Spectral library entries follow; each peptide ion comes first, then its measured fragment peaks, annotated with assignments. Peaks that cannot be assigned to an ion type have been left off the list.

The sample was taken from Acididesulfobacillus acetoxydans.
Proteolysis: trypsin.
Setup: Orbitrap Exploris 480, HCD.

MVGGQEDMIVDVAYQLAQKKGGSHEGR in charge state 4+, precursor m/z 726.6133
```
(101.0716, 20) = immonium Q
(104.0535, 43) = immonium M
(110.0719, 14) = immonium H
(136.0763, 48) = immonium Y
(203.1221, 100) = a2
(231.1169, 25) = b2
(699.3206, 16) = y7
(779.9085, 50) = y14^2
(815.4271, 62) = y15^2
(827.4152, 14) = y8
(848.4072, 17) = b24^3
(864.9697, 23) = y16^2
(922.4839, 66) = y17^2
(955.5087, 14) = y9
(972.0164, 96) = y18^2
(1028.5488, 46) = y19^2
(1094.0845, 14) = y20^2
(1151.5845, 25) = y21^2
(1216.1038, 20) = y22^2
```
Probability correct: 99%

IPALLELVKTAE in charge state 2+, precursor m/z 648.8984
```
(148.0611, 15) = y1
(183.1500, 58) = a2
(211.1445, 58) = b2
(282.1829, 100) = b3
(395.2670, 45) = b4
(448.2454, 43) = y4
(524.3096, 26) = internal PALLE
(547.3082, 38) = y5
(592.3525, 82) = y11^2
(637.3989, 41) = b6
(660.3932, 27) = y6
(771.4395, 16) = y7-H2O
(789.4432, 56) = y7
(902.5356, 52) = y8
(1015.6105, 32) = y9
(1086.6416, 29) = y10
(1183.6936, 23) = y11
```
Probability correct: 99%

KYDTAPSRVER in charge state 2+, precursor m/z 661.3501
```
(101.1077, 4) = a1
(112.0876, 3) = immonium R-NH3
(175.1195, 33) = y1
(292.1648, 5) = b2
(403.2339, 3) = y3
(407.1940, 9) = b3
(407.7277, 3) = y7^2
(458.2557, 100) = y8^2
(507.2541, 3) = y9-NH3^2
(515.7693, 11) = y9^2
(597.2999, 12) = y10^2
(652.3409, 38) = precursor-H2O^2
(652.8383, 65) = precursor-NH3^2
(726.3923, 16) = y6-NH3
(743.4187, 13) = y6
(898.4811, 4) = y8-NH3
(915.5047, 7) = y8
(1013.5106, 12) = y9-NH3
(1030.5321, 4) = y9
(1147.5750, 27) = b10
(1176.5651, 9) = y10-NH3
```
Probability correct: 99%

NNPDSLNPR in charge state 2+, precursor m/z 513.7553
```
(112.0876, 8) = immonium R-NH3
(157.1096, 11) = y1-H2O
(158.0937, 14) = y1-NH3
(175.1199, 61) = y1
(201.0991, 10) = a2
(212.0674, 27) = b2-NH3
(229.0943, 20) = b2
(255.1461, 5) = y2-NH3
(272.1721, 16) = y2
(309.1218, 4) = b3-NH3
(369.1918, 5) = y3-NH3
(386.2167, 15) = y3
(399.7099, 32) = y7^2
(499.2990, 10) = y4
(586.3324, 40) = y5
(683.3395, 5) = y6-H2O
(701.3580, 29) = y6
(798.4146, 100) = y7
```
Probability correct: 99%